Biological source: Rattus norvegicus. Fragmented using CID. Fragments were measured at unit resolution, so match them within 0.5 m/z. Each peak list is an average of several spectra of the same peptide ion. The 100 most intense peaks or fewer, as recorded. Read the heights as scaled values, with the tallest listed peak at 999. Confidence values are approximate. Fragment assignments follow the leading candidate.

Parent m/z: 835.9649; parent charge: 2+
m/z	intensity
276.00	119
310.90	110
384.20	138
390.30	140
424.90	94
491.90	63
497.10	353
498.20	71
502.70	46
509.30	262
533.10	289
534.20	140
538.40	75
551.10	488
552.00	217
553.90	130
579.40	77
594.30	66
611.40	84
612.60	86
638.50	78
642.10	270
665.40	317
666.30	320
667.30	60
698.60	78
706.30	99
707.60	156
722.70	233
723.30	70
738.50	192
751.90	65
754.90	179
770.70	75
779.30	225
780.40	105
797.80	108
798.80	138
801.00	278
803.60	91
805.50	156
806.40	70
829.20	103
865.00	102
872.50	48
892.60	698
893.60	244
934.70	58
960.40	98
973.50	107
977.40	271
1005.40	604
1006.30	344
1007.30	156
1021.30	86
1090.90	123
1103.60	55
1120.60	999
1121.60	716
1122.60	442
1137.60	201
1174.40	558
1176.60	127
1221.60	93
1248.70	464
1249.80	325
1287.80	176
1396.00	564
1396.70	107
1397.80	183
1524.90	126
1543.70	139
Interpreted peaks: 276.00 is y2, 384.20 is b3, 390.30 is b7++, 497.10 is b4, 498.20 is b4 iso1, 551.10 is y4, 552.00 is y4 iso1, 594.30 is b5, 665.40 is b6, 666.30 is y5, 667.30 is y5 iso1, 698.60 is b12++, 779.30 is y6 or b7, 892.60 is y7 or b8, 1005.40 is b9, 1103.60 is b10-NH3, 1120.60 is b10, 1121.60 is b10 iso1, 1174.40 is y10, 1248.70 is b11, 1249.80 is b11 iso1, 1287.80 is y11, 1524.90 is b13
Putative peptide: INRLPANLLDQFEK
Confidence in the match: confident, 99%
Modified residues: none
Monoisotopic mass: 1669.9152 Da
Intensity explained: 50%
Cleavages seen: 10 of 13
From protein: Disks large-associated protein 4 (Dlgap4, P97839)
Organism: Rattus norvegicus
Residues whose order the peaks leave open: I1-R3